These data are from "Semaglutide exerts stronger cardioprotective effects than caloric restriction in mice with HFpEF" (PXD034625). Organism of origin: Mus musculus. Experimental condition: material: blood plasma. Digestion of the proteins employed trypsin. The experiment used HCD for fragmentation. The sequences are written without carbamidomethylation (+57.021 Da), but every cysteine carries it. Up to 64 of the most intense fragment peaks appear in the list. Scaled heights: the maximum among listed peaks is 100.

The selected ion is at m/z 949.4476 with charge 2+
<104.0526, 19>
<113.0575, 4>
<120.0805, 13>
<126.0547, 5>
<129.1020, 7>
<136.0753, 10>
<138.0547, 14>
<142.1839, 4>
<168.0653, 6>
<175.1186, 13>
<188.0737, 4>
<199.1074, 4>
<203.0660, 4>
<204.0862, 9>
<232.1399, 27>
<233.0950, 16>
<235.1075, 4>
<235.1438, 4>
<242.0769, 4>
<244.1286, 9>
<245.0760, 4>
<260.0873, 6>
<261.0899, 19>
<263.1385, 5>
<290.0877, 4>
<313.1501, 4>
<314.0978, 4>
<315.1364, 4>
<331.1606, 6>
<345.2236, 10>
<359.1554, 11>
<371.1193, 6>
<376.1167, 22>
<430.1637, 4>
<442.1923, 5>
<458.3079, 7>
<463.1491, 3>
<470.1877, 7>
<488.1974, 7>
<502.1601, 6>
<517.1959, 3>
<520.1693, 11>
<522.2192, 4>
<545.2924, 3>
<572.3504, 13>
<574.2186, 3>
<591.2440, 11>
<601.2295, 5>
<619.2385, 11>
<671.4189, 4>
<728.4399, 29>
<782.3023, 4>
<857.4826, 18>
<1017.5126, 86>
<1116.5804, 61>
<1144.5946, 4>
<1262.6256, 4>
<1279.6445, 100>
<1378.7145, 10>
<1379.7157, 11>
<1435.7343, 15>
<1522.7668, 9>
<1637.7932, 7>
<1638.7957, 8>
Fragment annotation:
175.12 → y1 +R
232.14 → y2 +G
345.22 → y3 +I
458.31 → y4 +L
572.35 → y5 +N
671.42 → y6 +V
728.44 → y7 +G
857.48 → y8 +E
1017.51 → y9 +C
1116.58 → y10 +V
1279.64 → y11 +Y
1378.71 → y12 +V
1435.73 → y13 +G
1522.77 → y14 +S
1637.79 → y15 +D
261.09 → b2 +ME
376.12 → b3 +D
463.15 → b4 +S
520.17 → b5 +G
619.24 → b6 +V
782.30 → b7 +Y
1262.63 → y11-NH3
502.16 → b5-H2O
601.23 → b6-H2O
233.10 → a2
591.24 → a6
203.07 → int DS
235.14 → int VY-CO
242.08 → int DSG-H2O
244.13 → int SGV
245.08 → int ED
260.09 → int DSG
263.14 → int VY
359.16 → int DSGV
104.05 → imm. M
136.08 → imm. Y
1379.72 → y12 iso1
1638.80 → y15 iso1
Top hit: MEDSGVYVCEGVNLIGR - 99%
PTMs: only the fixed ones
Elemental formula: C79H128N22O28S2
Calculated monoisotopic mass: 1896.8710 Da
Error: +5.1 ppm
Matched intensity: 81%
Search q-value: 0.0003
Order not shown by the fragments: M1-E2